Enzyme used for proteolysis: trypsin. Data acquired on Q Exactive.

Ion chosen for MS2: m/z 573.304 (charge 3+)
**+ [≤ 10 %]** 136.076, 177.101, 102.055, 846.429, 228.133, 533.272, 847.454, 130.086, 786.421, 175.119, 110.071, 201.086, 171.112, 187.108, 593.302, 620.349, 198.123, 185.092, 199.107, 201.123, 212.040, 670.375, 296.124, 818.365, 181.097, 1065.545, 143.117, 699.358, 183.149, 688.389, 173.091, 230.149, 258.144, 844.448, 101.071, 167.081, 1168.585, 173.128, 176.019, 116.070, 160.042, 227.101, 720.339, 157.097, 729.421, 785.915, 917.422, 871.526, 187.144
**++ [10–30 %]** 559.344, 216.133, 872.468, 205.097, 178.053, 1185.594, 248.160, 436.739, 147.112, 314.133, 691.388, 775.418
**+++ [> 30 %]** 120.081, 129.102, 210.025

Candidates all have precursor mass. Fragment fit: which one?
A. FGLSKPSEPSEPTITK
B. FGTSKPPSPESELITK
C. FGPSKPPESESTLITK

Best fit: A

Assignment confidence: 0.99
Marked peaks: 102.055 immonium E; 116.070 y2-NH3^2; 120.081 immonium F; 129.102 y1-H2O; 130.086 y1-NH3; 143.117 internal-GL-CO; 147.112 y1; 157.097 internal-PS-CO; 167.081 internal-PS-H2O; 171.112 internal-GL; 173.128 internal-LS-CO; 177.101 a2; 181.097 internal-PT-H2O; 185.092 internal-PS; 198.123 internal-SK-H2O; 199.107 internal-PT; 201.123 internal-LS; 205.097 b2; 216.133 internal-SK; 227.101 internal-EP; 230.149 y2-H2O; 248.160 y2; 258.144 internal-GLS; 296.124 internal-PSE-H2O; 314.133 internal-PSE; 436.739 y8^2; 559.344 y5; 593.302 y11^2; 670.375 y6-H2O; 688.389 y6; 775.418 y7; 785.915 y15^2; 846.429 b8; 872.468 y8; 1185.594 y11